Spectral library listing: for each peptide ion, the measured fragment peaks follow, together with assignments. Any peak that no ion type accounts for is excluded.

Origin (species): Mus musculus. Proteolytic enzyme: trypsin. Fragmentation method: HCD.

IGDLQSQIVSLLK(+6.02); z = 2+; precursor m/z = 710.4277
286.139; 100 (b3) / 893.574; 55 (y8) / 466.332; 34 (y4) / 201.123; 26 (internal SL) / 371.227; 24 (a4)
565.400; 22 (y5) / 153.132; 21 (y1) / 266.216; 18 (y2) / 1021.631; 18 (y9) / 242.149; 17 (internal LQ)
171.112; 15 (b2) / 135.122; 14 (y1-H2O) / 101.071; 14 (Q immonium) / 1004.603; 13 (y9-NH3) / 678.483; 12 (y6)
806.543; 11 (y7) / 136.106; 11 (y1-NH3) / 399.222; 10 (b4) / 1307.767; 10 (y12 isotope) / 329.180; 9 (internal LQS)
229.118; 9 (internal DL) / 216.098; 9 (internal QS) / 1306.763; 8 (y12) / 414.197; 7 (internal GDLQ) / 183.113; 7 (internal SL-H2O)
214.155; 7 (internal LQ-CO) / 1134.712; 6 (y10) / 143.118; 6 (a2) / 379.300; 6 (y3) / 173.128; 5 (internal SL-CO)
527.281; 5 (b5) / 357.176; 5 (internal DLQ) / 227.175; 5 (internal LL)
How sure: 99%

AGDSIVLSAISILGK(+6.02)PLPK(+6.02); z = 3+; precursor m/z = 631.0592
964.658; 100 (y9) / 250.185; 90 (y2) / 651.458; 78 (y6) / 764.541; 70 (y7) / 213.159; 68 (internal IV)
185.164; 63 (internal IV-CO) / 129.066; 62 (b2) / 460.321; 61 (y4) / 201.123; 52 (internal SI) / 313.113; 51 (b4-H2O)
244.092; 48 (b3) / 331.124; 46 (b4) / 254.149; 43 (internal LSA-H2O) / 135.122; 42 (y1-H2O) / 272.159; 41 (internal LSA)
173.128; 39 (internal SI-CO) / 674.950; 32 (y13 2+) / 371.228; 30 (internal VLSA) / 1235.808; 30 (y12) / 1077.739; 29 (y10)
724.484; 28 (y14 2+) / 300.191; 27 (internal SIV) / 877.624; 26 (y8) / 101.071; 26 (a2) / 618.410; 26 (y12 2+)
284.196; 26 (internal ILG) / 426.197; 25 (b5-H2O) / 282.181; 21 (internal SIV-H2O) / 232.174; 20 (y2-H2O) / 260.087; 19 (internal GDS)
385.246; 18 (internal LSAI) / 1148.774; 16 (y11) / 203.065; 16 (internal DS) / 715.480; 14 (y14-H2O 2+) / 153.133; 13 (y1)
594.437; 13 (y5) / 171.113; 13 (internal LG)
How sure: 99%